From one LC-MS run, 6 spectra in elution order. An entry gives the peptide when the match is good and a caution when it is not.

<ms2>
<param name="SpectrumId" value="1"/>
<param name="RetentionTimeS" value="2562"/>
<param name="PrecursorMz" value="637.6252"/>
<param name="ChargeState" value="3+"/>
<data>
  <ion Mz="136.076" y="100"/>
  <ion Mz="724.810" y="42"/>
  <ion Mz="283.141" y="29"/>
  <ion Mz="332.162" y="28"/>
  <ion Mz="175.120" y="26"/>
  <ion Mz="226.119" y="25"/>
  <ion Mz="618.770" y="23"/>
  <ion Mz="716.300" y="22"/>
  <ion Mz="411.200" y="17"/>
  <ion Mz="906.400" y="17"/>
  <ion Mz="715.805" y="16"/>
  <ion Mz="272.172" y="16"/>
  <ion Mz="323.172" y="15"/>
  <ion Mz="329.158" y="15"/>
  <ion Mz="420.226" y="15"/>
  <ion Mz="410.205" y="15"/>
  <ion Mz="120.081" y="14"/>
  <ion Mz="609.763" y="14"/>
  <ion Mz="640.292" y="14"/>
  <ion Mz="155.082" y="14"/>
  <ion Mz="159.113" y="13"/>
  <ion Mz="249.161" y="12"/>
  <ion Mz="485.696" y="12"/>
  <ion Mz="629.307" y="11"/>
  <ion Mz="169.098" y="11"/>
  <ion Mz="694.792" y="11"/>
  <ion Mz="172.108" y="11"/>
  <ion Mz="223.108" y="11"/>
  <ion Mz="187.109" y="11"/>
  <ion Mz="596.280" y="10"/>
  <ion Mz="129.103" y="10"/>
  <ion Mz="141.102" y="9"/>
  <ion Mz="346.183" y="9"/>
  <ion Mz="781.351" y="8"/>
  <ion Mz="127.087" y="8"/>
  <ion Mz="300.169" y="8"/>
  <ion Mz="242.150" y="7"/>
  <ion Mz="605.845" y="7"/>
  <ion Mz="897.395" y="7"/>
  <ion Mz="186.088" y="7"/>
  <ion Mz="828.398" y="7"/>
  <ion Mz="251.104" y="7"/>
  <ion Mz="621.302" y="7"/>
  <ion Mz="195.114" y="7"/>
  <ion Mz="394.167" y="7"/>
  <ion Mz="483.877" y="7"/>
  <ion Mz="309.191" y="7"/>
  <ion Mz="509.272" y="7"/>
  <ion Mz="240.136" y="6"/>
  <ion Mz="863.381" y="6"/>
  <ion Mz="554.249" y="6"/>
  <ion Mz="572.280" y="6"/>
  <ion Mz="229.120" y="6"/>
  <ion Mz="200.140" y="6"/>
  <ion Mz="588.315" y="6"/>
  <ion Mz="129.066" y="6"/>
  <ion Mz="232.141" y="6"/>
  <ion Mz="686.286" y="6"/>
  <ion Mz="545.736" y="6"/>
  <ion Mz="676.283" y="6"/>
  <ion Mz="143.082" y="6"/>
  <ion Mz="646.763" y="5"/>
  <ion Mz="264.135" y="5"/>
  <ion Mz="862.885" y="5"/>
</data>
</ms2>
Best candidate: VSYIPDEQIAQGPENGR with a calcium ion in place of two protons (+37.947 Da); the site is not settled
Estimated confidence: 90%
Next best: n/a
Peaks accounted for: 136.076 (imm. Y), 724.810 (y13^2+), 283.141 (int. QGP), 332.162 (b3-18), 175.120 (y1), 618.770 (y11^2+), 716.300 (y13-17^2+), 906.400 (y16^2+), 715.805 (y13-18^2+), 329.158 (y3-17), 609.763 (y11-18^2+), 155.082 (int. GP), 159.113 (a2), 629.307 (y6), 169.098 (b2-18), 223.108 (int. SY-28), 187.109 (b2), 346.183 (y3), 781.351 (y14^2+), 127.087 (int. GP-28), 242.150 (int. QI), 897.395 (y16-18^2+), 186.088 (int. QG), 828.398 (y8), 251.104 (int. SY), 863.381 (y15^2+ iso1), 572.280 (y5), 232.141 (y2), 676.283 (y12^2+), 862.885 (y15^2+)

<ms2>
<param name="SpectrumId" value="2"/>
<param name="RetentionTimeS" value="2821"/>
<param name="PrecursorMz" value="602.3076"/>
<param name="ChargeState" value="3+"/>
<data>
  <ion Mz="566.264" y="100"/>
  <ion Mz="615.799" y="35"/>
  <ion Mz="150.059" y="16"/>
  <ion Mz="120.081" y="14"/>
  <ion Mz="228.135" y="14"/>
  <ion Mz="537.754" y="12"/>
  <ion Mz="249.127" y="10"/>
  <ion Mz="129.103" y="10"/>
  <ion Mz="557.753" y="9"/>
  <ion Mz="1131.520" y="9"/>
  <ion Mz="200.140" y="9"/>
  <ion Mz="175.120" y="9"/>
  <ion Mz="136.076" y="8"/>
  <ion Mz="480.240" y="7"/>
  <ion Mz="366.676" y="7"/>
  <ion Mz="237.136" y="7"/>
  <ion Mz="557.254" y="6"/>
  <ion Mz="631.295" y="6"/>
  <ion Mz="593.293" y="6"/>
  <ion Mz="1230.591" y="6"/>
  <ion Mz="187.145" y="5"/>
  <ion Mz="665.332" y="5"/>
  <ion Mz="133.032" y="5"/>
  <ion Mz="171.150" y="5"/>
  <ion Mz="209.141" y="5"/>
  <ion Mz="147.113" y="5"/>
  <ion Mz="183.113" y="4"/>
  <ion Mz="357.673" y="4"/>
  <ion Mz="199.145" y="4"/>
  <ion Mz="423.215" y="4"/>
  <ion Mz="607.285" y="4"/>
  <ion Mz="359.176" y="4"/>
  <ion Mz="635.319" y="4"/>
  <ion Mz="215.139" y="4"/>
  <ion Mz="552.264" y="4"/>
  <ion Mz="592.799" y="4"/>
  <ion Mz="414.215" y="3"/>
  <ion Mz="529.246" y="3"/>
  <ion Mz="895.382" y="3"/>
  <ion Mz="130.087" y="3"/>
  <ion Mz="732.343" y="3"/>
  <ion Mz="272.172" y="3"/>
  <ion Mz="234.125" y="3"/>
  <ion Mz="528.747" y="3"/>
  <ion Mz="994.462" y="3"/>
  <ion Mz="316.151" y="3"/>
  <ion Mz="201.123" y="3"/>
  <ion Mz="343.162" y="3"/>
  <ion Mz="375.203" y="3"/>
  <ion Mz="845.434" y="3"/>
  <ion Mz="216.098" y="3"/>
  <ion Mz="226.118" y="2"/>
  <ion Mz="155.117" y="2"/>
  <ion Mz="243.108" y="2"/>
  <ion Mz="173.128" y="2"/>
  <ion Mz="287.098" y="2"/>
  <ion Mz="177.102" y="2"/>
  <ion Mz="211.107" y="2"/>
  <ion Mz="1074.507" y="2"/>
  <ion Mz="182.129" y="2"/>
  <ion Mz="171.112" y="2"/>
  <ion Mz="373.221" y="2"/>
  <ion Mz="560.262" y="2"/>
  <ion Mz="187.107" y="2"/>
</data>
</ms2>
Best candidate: HVDAHATLNDGVVVQVM
Estimated confidence: 99%
Next best: n/a
Peaks accounted for: 566.264 (b11^2+), 615.799 (b12^2+), 150.059 (y1), 228.135 (int. LN), 537.754 (b10^2+), 249.127 (y2), 557.753 (b11-17^2+), 1131.520 (b11), 200.140 (int. LN-28), 480.240 (b9^2+), 366.676 (b7^2+), 237.136 (b2), 557.254 (b11-18^2+), 631.295 (b6), 1230.591 (b12), 187.145 (int. TL-28), 665.332 (b13^2+), 171.150 (int. VV-28), 209.141 (a2), 357.673 (b7-18^2+), 199.145 (int. VV), 423.215 (b8^2+), 607.285 (b12-17^2+), 359.176 (y3-18), 215.139 (int. TL), 414.215 (b8-18^2+), 529.246 (b10-17^2+), 732.343 (b7), 528.747 (b10-18^2+), 316.151 (b6^2+), 343.162 (int. LND), 845.434 (b8), 287.098 (int. NDG), 1074.507 (b10), 560.262 (b5)

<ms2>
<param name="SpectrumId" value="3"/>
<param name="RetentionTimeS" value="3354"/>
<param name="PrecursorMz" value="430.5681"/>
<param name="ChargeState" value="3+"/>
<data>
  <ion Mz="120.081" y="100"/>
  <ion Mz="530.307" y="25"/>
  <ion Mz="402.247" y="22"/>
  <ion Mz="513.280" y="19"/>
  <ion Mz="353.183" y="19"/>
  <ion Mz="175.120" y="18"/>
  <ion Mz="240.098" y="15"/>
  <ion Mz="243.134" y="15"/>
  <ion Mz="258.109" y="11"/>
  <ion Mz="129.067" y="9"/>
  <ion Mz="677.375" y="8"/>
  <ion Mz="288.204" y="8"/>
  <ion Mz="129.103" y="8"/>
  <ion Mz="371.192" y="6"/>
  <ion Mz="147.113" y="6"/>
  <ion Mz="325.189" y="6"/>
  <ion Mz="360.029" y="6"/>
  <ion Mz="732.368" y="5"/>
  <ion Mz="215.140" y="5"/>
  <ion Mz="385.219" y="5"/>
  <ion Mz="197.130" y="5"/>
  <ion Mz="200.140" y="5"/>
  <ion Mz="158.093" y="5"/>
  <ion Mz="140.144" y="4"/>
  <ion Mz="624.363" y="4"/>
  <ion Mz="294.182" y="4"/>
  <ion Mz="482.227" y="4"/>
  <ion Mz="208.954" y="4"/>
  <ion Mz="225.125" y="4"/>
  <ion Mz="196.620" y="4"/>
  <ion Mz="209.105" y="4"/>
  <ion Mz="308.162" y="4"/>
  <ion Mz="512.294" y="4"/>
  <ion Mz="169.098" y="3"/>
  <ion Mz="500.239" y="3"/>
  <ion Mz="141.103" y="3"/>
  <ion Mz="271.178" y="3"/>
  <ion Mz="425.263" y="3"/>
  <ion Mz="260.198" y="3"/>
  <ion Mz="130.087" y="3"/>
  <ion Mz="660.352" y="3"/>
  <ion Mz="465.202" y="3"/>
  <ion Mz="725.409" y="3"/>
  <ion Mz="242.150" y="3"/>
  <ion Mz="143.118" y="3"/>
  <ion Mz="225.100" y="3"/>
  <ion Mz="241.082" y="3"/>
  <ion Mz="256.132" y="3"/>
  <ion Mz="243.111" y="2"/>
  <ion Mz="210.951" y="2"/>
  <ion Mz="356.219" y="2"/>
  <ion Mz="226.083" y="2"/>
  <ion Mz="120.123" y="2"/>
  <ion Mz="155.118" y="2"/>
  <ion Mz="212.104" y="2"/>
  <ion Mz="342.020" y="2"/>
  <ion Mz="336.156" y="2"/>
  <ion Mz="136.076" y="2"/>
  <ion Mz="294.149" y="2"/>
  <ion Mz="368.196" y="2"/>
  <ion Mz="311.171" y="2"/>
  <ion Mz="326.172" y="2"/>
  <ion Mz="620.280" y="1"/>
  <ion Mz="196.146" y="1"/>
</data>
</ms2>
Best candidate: EQLELFQNIR
Estimated confidence: 99%
Next best: n/a
Peaks accounted for: 120.081 (imm. F), 530.307 (y4), 402.247 (y3), 513.280 (y4-17), 353.183 (b3-18), 175.120 (y1), 240.098 (b2-18), 243.134 (int. LE), 258.109 (b2), 677.375 (y5), 288.204 (y2), 371.192 (b3), 215.140 (int. LE-28), 385.219 (y3-17), 158.093 (y1-17), 482.227 (b4-18), 225.125 (int. LE-18), 512.294 (y4-18), 500.239 (b4), 271.178 (y2-17), 660.352 (y5-17), 242.150 (int. QL), 241.082 (b2-17), 243.111 (int. QN), 356.219 (int. LEL)

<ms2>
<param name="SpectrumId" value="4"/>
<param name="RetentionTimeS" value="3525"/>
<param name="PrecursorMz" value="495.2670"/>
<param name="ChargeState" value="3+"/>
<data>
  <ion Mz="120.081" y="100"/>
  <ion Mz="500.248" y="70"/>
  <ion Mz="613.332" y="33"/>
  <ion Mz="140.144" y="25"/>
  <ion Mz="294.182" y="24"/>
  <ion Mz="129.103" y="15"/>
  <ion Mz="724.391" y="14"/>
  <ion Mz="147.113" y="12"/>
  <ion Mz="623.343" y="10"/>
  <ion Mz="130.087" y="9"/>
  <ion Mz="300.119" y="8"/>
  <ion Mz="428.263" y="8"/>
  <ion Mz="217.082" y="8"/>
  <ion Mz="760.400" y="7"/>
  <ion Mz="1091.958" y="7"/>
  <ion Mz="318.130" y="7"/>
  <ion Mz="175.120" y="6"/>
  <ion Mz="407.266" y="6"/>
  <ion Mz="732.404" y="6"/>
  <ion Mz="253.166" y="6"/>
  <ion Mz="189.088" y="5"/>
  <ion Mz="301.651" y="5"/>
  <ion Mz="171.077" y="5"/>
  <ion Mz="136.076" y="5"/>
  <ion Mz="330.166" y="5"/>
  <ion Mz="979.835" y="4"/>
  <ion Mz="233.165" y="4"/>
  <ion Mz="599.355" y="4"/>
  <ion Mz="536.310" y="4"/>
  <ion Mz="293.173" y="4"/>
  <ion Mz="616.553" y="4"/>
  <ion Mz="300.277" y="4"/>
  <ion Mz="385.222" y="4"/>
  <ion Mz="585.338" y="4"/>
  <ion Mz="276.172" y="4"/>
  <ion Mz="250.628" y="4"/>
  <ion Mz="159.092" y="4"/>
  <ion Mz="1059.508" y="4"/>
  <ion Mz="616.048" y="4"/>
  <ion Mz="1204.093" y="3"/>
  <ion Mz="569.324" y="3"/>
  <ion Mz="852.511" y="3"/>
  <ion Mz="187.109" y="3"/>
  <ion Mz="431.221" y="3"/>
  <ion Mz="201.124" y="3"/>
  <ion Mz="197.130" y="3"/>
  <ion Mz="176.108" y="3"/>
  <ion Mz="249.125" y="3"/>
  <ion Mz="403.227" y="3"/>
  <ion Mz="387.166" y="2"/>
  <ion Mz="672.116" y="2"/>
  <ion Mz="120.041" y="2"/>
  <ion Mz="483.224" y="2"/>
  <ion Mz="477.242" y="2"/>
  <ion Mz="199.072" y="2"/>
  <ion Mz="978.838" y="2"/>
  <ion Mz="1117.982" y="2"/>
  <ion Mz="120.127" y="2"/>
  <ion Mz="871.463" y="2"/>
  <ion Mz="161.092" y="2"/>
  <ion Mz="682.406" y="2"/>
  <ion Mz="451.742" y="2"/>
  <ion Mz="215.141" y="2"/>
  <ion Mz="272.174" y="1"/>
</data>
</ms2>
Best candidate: IRDDLFTSEIFK
Estimated confidence: 99%
Next best: n/a
Peaks accounted for: 120.081 (imm. F), 500.248 (b4), 613.332 (b5), 294.182 (y2), 129.103 (y1-18), 724.391 (y6), 147.113 (y1), 623.343 (y5), 130.087 (y1-17), 300.119 (int. TSE-18), 217.082 (int. SE), 760.400 (b6), 318.130 (int. TSE), 407.266 (y3), 732.404 (a6), 253.166 (b2-17), 189.088 (int. TS), 171.077 (int. TS-18), 330.166 (int. SEI), 536.310 (y4), 385.222 (b3), 585.338 (a5), 276.172 (y2-18), 250.628 (b4^2+), 1059.508 (b9-18), 249.125 (int. FT), 387.166 (int. RDD), 483.224 (b4-17), 199.072 (int. SE-18), 871.463 (y7), 161.092 (int. TS-28)

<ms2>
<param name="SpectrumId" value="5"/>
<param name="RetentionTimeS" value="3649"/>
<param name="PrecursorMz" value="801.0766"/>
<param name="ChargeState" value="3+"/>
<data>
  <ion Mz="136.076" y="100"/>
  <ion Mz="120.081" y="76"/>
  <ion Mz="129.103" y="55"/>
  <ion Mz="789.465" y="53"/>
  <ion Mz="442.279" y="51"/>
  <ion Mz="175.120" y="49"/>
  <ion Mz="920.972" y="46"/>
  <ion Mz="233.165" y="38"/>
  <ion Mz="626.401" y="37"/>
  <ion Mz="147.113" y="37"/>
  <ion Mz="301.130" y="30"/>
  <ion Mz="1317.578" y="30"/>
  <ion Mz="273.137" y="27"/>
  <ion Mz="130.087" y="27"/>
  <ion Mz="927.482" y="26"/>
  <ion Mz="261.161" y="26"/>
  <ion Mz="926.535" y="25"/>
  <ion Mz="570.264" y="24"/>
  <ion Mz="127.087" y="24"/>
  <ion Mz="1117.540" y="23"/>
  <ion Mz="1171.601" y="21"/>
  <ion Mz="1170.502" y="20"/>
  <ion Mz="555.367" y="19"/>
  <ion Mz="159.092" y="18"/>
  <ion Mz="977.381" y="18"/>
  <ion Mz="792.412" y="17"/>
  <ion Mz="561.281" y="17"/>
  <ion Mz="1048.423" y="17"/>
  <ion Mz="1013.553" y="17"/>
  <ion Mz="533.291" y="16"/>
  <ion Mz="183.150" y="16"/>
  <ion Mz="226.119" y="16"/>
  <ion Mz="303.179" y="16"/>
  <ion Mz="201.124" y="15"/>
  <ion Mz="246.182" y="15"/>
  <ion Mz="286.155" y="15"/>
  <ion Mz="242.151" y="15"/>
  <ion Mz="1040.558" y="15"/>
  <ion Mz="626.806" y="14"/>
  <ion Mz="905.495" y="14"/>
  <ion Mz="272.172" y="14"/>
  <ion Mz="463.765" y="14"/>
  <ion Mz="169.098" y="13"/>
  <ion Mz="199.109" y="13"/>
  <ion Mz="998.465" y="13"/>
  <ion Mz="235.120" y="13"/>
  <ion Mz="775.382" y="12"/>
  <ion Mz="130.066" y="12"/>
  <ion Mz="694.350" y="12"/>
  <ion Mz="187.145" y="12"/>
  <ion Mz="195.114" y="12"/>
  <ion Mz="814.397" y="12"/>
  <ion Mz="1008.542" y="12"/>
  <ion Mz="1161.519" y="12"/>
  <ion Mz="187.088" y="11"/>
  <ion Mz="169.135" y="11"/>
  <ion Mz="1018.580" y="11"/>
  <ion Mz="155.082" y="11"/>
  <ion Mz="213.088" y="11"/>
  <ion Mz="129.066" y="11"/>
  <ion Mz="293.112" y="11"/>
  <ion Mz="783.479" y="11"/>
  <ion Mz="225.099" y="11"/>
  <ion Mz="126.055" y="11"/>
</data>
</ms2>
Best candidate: IFYHPETTQLMILSASEATVK and a sodium ion in place of a proton (+21.982 Da), position not fixed by the fragments
Estimated confidence: 40%
Next best: n/a
Peaks accounted for: 136.076 (imm. Y), 120.081 (imm. F), 129.103 (y1-18), 920.972 (y17^2+), 233.165 (a2), 147.113 (y1), 130.087 (y1-17), 261.161 (b2), 570.264 (b9^2+), 792.412 (y8), 561.281 (b4), 533.291 (a4), 201.124 (y4-17^2+), 246.182 (y2), 626.806 (b10^2+), 905.495 (y9), 775.382 (y8-17), 1018.580 (y10)

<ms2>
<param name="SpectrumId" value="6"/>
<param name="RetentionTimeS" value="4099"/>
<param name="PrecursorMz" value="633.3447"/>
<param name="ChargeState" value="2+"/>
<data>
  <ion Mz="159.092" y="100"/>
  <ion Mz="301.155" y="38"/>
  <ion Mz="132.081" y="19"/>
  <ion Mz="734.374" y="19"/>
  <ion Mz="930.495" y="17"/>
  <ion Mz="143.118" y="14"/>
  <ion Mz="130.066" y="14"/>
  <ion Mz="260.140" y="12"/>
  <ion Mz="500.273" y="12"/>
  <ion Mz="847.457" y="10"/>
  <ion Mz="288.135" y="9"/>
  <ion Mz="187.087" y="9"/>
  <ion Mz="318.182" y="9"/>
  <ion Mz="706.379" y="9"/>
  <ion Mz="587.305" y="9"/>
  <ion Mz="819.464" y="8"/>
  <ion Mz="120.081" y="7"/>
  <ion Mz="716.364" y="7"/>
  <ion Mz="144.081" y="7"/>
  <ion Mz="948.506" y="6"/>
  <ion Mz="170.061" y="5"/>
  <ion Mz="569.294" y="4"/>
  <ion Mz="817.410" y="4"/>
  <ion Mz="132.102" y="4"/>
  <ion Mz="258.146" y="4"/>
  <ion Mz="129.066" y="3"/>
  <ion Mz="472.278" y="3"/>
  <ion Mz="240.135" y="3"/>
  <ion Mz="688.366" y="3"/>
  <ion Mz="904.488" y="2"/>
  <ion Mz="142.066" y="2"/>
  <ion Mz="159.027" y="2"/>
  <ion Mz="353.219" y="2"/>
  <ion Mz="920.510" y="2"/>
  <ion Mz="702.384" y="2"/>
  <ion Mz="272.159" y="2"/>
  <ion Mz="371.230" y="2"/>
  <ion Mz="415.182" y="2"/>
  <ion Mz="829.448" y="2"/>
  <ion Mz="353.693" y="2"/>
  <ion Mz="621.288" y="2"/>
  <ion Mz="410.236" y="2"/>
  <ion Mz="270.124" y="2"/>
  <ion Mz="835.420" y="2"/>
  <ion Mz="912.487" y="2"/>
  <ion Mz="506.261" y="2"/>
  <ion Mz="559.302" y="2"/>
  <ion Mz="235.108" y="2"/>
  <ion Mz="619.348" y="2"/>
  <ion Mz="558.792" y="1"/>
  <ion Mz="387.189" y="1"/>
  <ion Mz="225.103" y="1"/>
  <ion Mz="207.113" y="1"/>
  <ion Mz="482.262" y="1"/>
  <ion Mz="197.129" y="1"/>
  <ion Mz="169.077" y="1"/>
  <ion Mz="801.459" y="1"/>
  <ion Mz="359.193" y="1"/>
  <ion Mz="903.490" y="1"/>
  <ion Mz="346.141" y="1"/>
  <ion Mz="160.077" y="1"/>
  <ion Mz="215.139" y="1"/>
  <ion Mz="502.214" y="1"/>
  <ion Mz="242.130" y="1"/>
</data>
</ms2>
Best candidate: LD[Methyl]KESFLTWL
Estimated confidence: 50%
Next best: LDK[Methyl]ESFLTWL (confidence 40%)
Peaks accounted for for the first candidate: 159.092 (imm. W), 734.374 (b6), 930.495 (b8-18), 260.140 (int. TW-28), 500.273 (b4), 847.457 (b7), 288.135 (int. TW), 318.182 (y2), 706.379 (a6), 587.305 (b5), 819.464 (a7), 120.081 (imm. F), 716.364 (b6-18), 948.506 (b8), 569.294 (b5-18), 132.102 (y1), 258.146 (int. D[Methyl]K), 472.278 (a4), 353.219 (b3-18), 920.510 (a8), 371.230 (b3), 829.448 (b7-18), 270.124 (int. TW-18), 235.108 (int. SF), 558.792 (b9-18^2+), 387.189 (int. D[Methyl]KE), 207.113 (int. SF-28), 482.262 (b4-18), 215.139 (a2)

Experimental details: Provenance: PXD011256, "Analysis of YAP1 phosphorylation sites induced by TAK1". The sample was sourced from Homo sapiens. For digestion, trypsin was used. Instrument used: LTQ Orbitrap Elite. Fragmentation used: HCD.